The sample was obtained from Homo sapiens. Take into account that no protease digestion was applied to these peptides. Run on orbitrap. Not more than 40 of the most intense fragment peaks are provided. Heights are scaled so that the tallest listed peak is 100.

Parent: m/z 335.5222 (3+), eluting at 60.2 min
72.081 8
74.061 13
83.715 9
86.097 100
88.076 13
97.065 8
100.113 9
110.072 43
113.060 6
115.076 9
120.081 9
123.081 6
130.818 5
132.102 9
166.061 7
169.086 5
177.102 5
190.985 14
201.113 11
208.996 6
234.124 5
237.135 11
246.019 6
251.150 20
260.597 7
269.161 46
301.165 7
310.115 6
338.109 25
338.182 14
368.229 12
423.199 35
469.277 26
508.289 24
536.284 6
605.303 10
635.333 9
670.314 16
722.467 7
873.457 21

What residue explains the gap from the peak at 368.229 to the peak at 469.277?
For a gap of 101.048, the match is threonine (T), with residue mass 101.048.

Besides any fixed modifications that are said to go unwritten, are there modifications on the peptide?
No, there is none to report.

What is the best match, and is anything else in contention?
IHDGLTVHL [almost certain]

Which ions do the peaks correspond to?
72.081 (imm. V) | 74.061 (imm. T) | 86.097 (imm. L/I) | 110.072 (imm. H) | 132.102 (y1) | 237.135 (int VH) | 251.150 (b2) | 269.161 (y2) | 310.115 (int HDG) | 338.182 (a3) | 368.229 (y3) | 423.199 (b4) | 469.277 (y4) | 508.289 (a5) | 536.284 (b5) | 873.457 (b8)

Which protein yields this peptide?
Ubiquilin-1 (UBQLN1, Q9UMX0), residues 96 to 104; it is shared, with other genes numbering 1.

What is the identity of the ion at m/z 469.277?
The peak at m/z 469.277 is y4: the last 4 residues (TVHL), charge 1+.